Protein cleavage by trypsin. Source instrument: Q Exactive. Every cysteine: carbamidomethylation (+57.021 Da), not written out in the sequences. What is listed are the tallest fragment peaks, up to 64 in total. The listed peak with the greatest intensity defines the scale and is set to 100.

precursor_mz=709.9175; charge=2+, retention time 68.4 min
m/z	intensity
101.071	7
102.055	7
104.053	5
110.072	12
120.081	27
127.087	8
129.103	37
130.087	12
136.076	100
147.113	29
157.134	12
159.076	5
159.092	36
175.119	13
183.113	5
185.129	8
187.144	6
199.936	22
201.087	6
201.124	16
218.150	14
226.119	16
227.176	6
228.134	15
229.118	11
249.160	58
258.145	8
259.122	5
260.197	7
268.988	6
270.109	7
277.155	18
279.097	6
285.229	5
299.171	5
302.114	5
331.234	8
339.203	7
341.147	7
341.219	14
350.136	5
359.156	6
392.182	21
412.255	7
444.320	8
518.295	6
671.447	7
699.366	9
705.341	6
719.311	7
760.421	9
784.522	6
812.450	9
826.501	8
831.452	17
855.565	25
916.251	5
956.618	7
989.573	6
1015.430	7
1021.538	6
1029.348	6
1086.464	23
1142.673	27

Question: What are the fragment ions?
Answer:
  147.113 y1
  218.150 y2
  331.234 y3
  444.320 y4
  671.447 y6
  784.522 y7
  855.565 y8
  956.618 y9
  1142.673 y11
  277.155 b2
  392.182 b3
  129.103 y1-H2O
  130.087 y1-NH3
  201.124 y2-NH3
  249.160 a2
  157.134 int(AI-CO)
  185.129 int(AI)
  227.176 int(IL)
  228.134 int(IN)
  279.097 int(YD)
  299.171 int(AIN)
  341.219 int(INI)
  350.136 int(YDA)
  359.156 int(DATA)
  412.255 int(AINI)
  136.076 Imm-Y

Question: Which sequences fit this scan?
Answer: {"LYDATAINILLAK": "99%"}

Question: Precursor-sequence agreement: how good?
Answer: Calculation gives m/z 709.9163, hence an error of +1.7 ppm.